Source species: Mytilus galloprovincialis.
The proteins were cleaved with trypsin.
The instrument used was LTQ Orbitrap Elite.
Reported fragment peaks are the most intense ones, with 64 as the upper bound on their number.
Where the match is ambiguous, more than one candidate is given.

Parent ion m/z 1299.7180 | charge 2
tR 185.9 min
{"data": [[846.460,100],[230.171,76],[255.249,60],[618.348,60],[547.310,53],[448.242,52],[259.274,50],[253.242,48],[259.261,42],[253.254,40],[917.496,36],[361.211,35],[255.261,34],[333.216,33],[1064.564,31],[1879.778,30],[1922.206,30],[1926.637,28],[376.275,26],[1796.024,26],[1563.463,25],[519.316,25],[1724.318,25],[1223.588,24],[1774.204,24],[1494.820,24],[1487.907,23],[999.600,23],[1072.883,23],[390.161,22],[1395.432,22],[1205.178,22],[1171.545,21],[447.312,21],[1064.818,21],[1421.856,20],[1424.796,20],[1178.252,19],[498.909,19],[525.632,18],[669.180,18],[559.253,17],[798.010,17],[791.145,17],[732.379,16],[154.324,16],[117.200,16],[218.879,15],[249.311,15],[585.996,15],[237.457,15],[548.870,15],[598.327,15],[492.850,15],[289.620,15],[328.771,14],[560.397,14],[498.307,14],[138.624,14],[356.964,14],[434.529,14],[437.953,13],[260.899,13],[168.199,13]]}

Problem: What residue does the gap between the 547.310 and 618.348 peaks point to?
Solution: The residue mass of alanine (A) is 71.037, which matches the gap of 71.038.

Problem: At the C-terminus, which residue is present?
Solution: Lysine, symbol K.

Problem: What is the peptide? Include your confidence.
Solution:
* [+229.1629]-MSVAIN[+0.9840]AFTVTAYPDINIAK[+229.1629] [0.98]

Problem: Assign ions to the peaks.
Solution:
mz,ion
230.17,whole tag
333.22,a1
361.21,b1
376.28,y1
447.31,y2
448.24,b2
519.32,a3
547.31,b3
560.40,y3
618.35,b4
846.46,b6
917.50,b7
999.60,y7
1064.56,b8

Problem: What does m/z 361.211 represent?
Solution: You are looking at b1 at m/z 361.211, which corresponds to the first residue (M), charge 1+.

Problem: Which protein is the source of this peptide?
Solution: Vitellogenin (MGAL_10B083961, A0A8B6F3S5), residues 449 to 468.

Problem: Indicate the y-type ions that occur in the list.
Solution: y1, y2, y3 and y7.

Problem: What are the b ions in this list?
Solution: b1, b2, b3, b4, b6, b7 and b8.